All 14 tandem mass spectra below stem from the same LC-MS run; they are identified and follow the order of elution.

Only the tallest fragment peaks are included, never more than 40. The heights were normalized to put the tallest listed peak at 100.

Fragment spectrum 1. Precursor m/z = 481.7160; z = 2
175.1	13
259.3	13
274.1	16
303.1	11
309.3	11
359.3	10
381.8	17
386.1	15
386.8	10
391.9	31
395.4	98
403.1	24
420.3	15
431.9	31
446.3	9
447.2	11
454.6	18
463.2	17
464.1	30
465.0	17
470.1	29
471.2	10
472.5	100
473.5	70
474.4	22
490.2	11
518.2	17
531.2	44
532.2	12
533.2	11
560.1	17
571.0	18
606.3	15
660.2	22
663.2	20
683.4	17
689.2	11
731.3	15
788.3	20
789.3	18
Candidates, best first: {"[Acetyl]-MEEGAEVR": 0.99}
Matched peaks: parent-H2O^2 472.5, y7^2 395.4, y5 531.2, b3 431.9, y3 403.1, y6 660.2, b7 788.3, y7 789.3, b5 560.1, y2 274.1, y3-NH3 or y7-H2O^2 386.1, y1 175.1, y5 iso1 532.2, b6 689.2, b2 303.1

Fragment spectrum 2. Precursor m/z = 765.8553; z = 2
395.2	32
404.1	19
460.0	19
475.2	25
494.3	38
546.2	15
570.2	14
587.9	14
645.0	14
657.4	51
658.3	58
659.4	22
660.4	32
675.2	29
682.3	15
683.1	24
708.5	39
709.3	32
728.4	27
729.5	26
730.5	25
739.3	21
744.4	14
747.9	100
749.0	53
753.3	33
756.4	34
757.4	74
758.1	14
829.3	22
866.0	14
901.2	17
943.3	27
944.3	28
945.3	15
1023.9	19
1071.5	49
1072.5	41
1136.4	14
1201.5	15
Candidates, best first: {"SENEGANTAYVTFK": 0.99}
Matched peaks: y5 657.4, y10 1071.5, y10 iso1 1072.5, y4 494.3, y3 395.2, y8 943.3, y6 728.4, y7 829.3, b4 460.0, b11 1136.4, b6-H2O 570.2

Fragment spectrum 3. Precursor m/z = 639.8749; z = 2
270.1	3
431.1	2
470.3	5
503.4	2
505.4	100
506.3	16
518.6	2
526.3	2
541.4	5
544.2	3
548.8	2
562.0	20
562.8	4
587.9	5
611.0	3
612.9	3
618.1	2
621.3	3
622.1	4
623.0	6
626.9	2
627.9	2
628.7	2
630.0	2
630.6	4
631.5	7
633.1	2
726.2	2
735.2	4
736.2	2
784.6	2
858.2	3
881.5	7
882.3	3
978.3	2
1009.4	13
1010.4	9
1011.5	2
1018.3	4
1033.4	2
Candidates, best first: {"GVLPENQPVVVK": 0.90}
Matched peaks: y9^2 505.4, y10^2 562.0, y9 1009.4, y9 iso1 1010.4, y5 541.4, b3 270.1, b10 1033.4

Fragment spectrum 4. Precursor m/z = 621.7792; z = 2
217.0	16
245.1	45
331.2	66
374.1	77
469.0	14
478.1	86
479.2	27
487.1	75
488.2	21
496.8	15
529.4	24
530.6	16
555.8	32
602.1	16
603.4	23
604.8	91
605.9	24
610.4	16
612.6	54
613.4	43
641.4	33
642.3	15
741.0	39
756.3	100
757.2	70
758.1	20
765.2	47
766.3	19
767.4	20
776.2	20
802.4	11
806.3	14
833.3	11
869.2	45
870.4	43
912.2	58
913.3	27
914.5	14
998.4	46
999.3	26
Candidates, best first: {"DEEIDYFPSK": 0.99}
Matched peaks: y6 756.3, y4 478.1, b3 374.1, b4 487.1, y3 331.2, b7 912.2, parent-H2O^2 612.6, b6 765.2, y8 998.4, b2 245.1, y7 869.2, y5 641.4, b7 iso1 913.3, y4 iso1 479.2, y8 iso1 999.3, b4 iso1 488.2, b6 iso1 766.3, a2 or y2-NH3 217.0, b5 602.1, y5 iso1 642.3, b4-H2O 469.0

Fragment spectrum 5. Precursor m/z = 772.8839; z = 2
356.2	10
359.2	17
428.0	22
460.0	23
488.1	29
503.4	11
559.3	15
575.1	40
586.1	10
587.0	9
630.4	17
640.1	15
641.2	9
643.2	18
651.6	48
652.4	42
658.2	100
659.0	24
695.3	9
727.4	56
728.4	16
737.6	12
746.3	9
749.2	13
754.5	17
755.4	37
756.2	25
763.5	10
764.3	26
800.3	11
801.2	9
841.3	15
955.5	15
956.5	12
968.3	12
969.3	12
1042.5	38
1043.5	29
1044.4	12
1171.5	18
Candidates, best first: {"EIMESNNPAAELVK": 0.99}
Matched peaks: y7 727.4, y12^2 651.6, y10 1042.5, y10 iso1 1043.5, y4 488.1, y11 1171.5, y3 359.2, y6 630.4, y7 iso1 728.4, y5 559.3, y9 955.5, y8 841.3, y9 iso1 956.5, b9-H2O 968.3, b7-H2O 800.3, y11^2 586.1

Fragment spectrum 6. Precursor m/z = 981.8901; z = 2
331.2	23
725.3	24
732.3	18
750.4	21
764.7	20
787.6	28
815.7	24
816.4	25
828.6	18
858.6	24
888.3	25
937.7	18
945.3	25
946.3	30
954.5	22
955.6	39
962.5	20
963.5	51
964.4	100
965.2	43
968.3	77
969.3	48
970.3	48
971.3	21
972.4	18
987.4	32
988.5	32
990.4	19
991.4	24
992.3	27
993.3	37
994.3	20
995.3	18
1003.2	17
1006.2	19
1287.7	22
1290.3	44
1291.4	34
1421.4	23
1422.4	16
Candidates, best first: {"YGSFSMGDDDYGSSYPSK": 0.90}
Matched peaks: y12 1290.3, y12 iso1 1291.4, y8 888.3, y7 725.3, y13 1421.4, y3 331.2, y13 iso1 1422.4

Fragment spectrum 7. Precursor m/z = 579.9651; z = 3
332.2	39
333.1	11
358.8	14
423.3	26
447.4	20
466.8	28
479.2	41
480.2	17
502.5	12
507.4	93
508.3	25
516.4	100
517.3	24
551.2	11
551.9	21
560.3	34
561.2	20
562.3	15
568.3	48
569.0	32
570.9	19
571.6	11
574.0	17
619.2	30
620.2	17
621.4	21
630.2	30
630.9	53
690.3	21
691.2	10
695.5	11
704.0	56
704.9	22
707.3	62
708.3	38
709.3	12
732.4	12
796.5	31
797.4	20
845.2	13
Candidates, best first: {"SRFDLPESVEVFGQK": 0.99}
Matched peaks: b9^2 516.4, y6 707.3, b12^2 704.0, y4 479.2, y3 332.2, y10^2 560.3, b14^2 796.5, b5 619.2, b11^2 630.2, b8^2 466.8, b7^2 423.3, b11-H2O^2 621.4, y6-NH3 690.3, y8^2 447.4, parent-H2O^3 574.0, y4 iso1 480.2, b6^2 358.8, b7 845.2, b13^2 732.4, y14^3 or y10-H2O^2 551.2, y6-NH3 iso1 691.2

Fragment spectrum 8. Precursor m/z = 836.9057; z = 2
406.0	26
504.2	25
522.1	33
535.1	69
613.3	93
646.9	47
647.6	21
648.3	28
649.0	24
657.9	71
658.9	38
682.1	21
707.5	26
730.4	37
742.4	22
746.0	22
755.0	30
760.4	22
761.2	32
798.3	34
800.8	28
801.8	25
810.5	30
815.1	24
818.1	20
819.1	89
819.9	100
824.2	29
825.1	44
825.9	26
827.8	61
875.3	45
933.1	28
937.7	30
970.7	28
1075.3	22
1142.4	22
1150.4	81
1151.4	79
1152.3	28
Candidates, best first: {"VDYYGTVNLIEAC[Carbamidomethyl]R": 0.90}
Matched peaks: y4 535.1, parent-H2O^2 827.8, y7 875.3, b7 798.3, y6 761.2, y5 648.3, y3 406.0, y9 1075.3

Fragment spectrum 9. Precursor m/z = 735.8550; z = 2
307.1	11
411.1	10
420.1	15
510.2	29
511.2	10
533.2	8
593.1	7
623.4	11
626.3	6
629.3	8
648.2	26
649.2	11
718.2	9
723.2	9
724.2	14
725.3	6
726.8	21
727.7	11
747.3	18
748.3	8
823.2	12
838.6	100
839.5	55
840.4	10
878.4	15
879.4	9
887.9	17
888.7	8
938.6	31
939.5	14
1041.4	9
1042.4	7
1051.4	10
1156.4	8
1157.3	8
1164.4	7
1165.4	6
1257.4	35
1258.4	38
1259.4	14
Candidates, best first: {"NVTDYMVDIIC[Carbamidomethyl]K": 0.99}
Matched peaks: y10 1257.4, y5 648.2, parent-H2O^2 726.8, y6 747.3, y7 878.4, y3 420.1, b6 724.2, b7 823.2, y5 iso1 649.2, y2 307.1, b9 1051.4, y8 1041.4, y7 iso1 879.4, y6 iso1 748.3, y9 1156.4, y4 533.2, y10^2 629.3, b5 593.1, b10 1164.4, y8 iso1 1042.4, b10 iso1 1165.4, b6 iso1 725.3

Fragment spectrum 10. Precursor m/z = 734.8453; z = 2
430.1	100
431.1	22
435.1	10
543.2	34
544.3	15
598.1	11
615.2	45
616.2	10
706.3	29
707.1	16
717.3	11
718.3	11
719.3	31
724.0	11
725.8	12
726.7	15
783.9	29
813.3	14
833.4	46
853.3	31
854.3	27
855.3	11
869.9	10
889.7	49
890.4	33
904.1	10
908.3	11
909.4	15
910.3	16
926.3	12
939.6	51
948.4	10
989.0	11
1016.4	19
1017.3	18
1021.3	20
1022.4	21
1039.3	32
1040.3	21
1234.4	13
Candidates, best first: {"SFSMYFYLPDAK": 0.99}
Matched peaks: y4 430.1, y5 543.2, b8 1039.3, y7 853.3, y6 706.3, y4 iso1 431.1, b8 iso1 1040.3, b8-H2O 1021.3, y8 1016.4, y6 iso1 707.1, y5 iso1 544.3, y10 1234.4, parent-H2O^2 725.8, b7 926.3, b5-H2O 598.1, b7-H2O 908.3, b4-H2O 435.1

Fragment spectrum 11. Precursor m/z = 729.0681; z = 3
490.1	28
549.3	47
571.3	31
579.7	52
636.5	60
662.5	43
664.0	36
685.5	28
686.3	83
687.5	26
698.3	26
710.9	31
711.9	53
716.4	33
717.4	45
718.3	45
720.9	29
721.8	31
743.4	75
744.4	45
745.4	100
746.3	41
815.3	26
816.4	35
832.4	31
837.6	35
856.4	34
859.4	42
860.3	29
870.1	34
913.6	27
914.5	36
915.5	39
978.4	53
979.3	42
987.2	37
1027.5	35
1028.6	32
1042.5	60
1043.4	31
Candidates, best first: {"IVAAYLLAVLGGNANPSADDLK": 0.90}
Matched peaks: y7 745.4, y14^2 686.3, y13^2 636.5, y12^2 579.7, y8 859.4, y7 iso1 746.3, y20^2 987.2, b9 914.5, b14^2 664.0, b10 1027.5, b12^2 571.3, b15^2 720.9, y8 iso1 860.3, y4 490.1

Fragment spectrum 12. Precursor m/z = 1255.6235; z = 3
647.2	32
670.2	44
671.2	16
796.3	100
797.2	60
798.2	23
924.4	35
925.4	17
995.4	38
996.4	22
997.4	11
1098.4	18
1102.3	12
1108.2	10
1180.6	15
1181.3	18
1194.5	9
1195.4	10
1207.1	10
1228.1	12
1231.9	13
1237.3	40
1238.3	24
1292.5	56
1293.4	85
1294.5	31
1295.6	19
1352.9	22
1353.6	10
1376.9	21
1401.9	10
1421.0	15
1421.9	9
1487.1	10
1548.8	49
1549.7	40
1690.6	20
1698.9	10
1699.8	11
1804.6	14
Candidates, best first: {"AVEAEGIPYTYVSSNYFASYFLPSLAQPGATTPPR": 0.90}
Matched peaks: y8 796.3, b12 1293.4, y8 iso1 797.2, y13 1292.5, b7 670.2, b22^2 1237.3, y10 995.4, y9 924.4, b12^2 or y13^2 647.2, b12 iso1 1294.5, y10 iso1 996.4, y9 iso1 925.4, b7 iso1 671.2, b21^2 1180.6, b26^2 1421.0, b22-H2O^2 or y23-NH3^2 1228.1, y12 1195.4, b32^2 1698.9, b11 1194.5

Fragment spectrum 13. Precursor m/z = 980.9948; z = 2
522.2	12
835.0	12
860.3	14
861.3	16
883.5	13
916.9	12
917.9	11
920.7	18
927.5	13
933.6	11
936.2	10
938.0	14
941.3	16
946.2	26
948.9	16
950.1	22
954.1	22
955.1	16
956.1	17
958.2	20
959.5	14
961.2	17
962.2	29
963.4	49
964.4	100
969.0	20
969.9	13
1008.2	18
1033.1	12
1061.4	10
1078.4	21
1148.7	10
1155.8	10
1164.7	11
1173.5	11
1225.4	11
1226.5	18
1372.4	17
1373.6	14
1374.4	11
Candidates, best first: {"FVADGVFFAELNEVFTR": 0.90}
Matched peaks: y9 1078.4, y11 1372.4, y7-NH3 861.3, y7-H2O 860.3, y4 522.2, y10 1225.4, b9-H2O 936.2, y9-NH3 1061.4

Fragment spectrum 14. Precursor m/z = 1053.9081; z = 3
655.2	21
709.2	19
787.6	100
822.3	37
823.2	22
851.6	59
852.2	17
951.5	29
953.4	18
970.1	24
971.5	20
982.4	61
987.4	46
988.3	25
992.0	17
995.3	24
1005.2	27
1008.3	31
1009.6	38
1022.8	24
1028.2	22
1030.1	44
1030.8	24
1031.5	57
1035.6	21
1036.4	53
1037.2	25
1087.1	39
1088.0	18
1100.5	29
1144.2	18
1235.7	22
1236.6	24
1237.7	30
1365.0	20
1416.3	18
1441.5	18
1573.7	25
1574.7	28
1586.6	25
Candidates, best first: {"ALNYQVANIIASSIQPLQNLSVLNYVEGK": 0.90}
Matched peaks: y14^2 787.6, y15^2 851.6, b9 987.4, y19^2 1030.1, y20^2 1087.1, y7 822.3, y9 1008.3, y17^2 951.5, b10 1100.5, y14 iso1 1574.7, b15 1586.6, y14 1573.7, b9 iso1 988.3, y23^2 1236.6, y18^2 995.3, y7 iso1 823.2, b25^2 1365.0, y6 709.2

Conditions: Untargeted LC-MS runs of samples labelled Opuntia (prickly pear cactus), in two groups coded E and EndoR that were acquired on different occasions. The enzyme used for digestion was trypsin. The experiment used CID for fragmentation. Low-resolution MS/MS; allow 0.5 m/z on fragment masses.